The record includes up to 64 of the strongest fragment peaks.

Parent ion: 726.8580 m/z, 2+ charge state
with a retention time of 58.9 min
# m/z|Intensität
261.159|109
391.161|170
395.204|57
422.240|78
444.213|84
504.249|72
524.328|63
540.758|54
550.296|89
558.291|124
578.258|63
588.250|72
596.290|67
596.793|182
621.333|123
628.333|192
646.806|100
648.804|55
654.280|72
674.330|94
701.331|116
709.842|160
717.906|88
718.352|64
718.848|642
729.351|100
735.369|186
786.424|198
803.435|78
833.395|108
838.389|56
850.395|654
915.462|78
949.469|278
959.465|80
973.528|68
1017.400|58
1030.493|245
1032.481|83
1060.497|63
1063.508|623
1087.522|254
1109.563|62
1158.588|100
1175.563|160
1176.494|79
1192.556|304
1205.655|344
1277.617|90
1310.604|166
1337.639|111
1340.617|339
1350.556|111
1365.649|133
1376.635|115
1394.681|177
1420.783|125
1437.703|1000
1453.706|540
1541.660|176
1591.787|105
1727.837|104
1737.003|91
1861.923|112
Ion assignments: 261.159 [b2]; 391.161 [int(FEN)]; 422.240 [y3]; 504.249 [b4]; 550.296 [y4]; 596.793 [y10^2]; 621.333 [y5]; 718.352 [b6]; 735.369 [y6]; 833.395 [y7-NH3]; 850.395 [y7]; 949.469 [y8]; 1063.508 [y9]; 1192.556 [y10]
Ranking:
1) LFENVDNAQQFK (confidence 0.99)
PTMs: none
Chemical formula: C65H97N17O21
Monoisotopic mass: 1451.7045 Da
Error: -2.1 ppm
Backbone bonds with an ion: 8 of 11
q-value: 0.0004
Termini: one end was not made by the enzyme

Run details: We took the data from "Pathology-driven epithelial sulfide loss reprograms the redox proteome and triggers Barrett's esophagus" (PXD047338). Organism: Homo sapiens. Sample details: material: esophageal biopsy. The digesting enzyme was trypsin. Which instrument? timsTOF Pro 2.